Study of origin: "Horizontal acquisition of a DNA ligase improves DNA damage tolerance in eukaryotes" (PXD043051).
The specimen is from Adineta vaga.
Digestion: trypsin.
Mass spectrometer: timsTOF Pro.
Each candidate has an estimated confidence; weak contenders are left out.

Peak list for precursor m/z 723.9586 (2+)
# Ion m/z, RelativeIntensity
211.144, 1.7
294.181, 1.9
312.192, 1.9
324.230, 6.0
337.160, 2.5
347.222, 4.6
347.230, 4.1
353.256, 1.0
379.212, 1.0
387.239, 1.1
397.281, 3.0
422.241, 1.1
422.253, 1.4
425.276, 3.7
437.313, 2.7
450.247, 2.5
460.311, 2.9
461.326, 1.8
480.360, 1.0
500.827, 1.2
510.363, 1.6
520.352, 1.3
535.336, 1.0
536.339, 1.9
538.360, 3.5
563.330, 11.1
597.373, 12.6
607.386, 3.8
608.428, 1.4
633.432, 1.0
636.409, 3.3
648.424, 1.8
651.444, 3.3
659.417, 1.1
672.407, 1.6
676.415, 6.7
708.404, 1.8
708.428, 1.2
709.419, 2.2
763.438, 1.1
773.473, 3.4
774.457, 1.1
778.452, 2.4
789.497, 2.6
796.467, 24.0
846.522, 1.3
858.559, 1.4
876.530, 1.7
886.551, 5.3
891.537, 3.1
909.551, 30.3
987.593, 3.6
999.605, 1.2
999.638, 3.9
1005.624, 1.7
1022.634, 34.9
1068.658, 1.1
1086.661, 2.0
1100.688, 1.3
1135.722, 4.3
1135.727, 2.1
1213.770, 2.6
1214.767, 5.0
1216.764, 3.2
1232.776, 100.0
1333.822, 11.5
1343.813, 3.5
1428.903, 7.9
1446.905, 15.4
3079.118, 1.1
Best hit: LTPLILAQHILSK (secure, 99%)
Mods: none
Precursor error: +3.9 ppm
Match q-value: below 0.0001
Order not shown by the fragments: A7-Q8, S12-K13
Fragment assignments:
ion	m/z
y11	1232.776
y9	1022.634
y8	909.551
y7	796.467
p	1446.905
y5	597.373
y12	1333.822
PLI internal	324.230
y11-H2O	1214.767
y10	1135.722
y3	347.230
b11++	607.386
b4	425.276
b9	987.593
b5	538.360
b6	651.444
PLILAQ internal	636.409
y8-H2O	891.537
a4	397.281
y4	460.311
PLIL internal	437.313
b11	1213.770
AQH internal	337.160
LAQH internal	450.247
y7-H2O	778.452
b3-H2O	294.181
b3	312.192
y6-NH3	708.404
PL internal	211.144
a5	510.363
b5-H2O	520.352
b10	1100.688
QHI internal	379.212
b6-H2O	633.432